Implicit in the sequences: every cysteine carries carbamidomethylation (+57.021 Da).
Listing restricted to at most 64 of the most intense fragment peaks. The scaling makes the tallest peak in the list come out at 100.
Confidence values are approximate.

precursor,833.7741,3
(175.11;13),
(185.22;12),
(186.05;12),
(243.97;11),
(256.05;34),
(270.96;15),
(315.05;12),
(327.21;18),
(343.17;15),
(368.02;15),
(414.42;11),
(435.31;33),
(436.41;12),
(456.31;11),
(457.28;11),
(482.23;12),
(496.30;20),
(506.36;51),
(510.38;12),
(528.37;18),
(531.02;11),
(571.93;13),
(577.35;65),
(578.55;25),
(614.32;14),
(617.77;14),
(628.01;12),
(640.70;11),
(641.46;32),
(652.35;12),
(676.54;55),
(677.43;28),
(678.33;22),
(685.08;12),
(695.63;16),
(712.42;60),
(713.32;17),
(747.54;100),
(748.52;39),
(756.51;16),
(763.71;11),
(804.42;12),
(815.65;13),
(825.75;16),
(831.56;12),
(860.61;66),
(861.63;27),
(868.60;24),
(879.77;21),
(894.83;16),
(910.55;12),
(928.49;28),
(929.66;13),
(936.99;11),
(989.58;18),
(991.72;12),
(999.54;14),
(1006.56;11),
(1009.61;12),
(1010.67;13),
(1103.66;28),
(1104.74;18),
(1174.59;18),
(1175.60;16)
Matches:
- AALAEGGAAPTVMNAANEIAVAAFIR (99%)
Elemental formula: C109H179N31O34S; Theoretical neutral mass: 2498.2951 Da; Mass error: +2.1 ppm; Share of listed intensity explained: 60%; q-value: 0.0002
Ion assignments:
  175.11 y1
  435.31 y3
  506.36 y4
  577.35 y5
  676.54 y6
  747.54 y7
  860.61 y8
  989.58 y9
  1103.66 y10
  1174.59 y11
  894.83 y17++
  256.05 b3
  327.21 b4
  456.31 b5
  641.46 b8
  712.42 b9
  910.55 b11
  1009.61 b12
  628.01 b14++
  436.41 y3 iso1
  677.43 y6 iso1
  713.32 b9 iso1
  748.52 y7 iso1
  861.63 y8 iso1
  1104.74 y10 iso1
  1175.60 y11 iso1

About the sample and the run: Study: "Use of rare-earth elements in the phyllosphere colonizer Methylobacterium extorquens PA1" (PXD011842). The origin of the sample is Methylorubrum extorquens PA1. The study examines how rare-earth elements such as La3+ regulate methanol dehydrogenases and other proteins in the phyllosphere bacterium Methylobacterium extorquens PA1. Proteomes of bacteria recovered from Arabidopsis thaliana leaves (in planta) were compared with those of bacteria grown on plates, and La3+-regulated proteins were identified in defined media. Cells lysed in 8 M urea by sonication, reduced with TCEP, alkylated with iodoacetamide, trypsin-digested, C18-desalted; nanoLC on a 50 cm EASY-Spray C18 column, Orbitrap Fusion DDA top-speed with HCD and ion-trap MS2. Experimental condition: strain: PA1; material: bacterial cells. The sample was digested using trypsin. Recorded with HCD fragmentation (instrument: Orbitrap Fusion). Fragment m/z values are accurate only to about 0.5.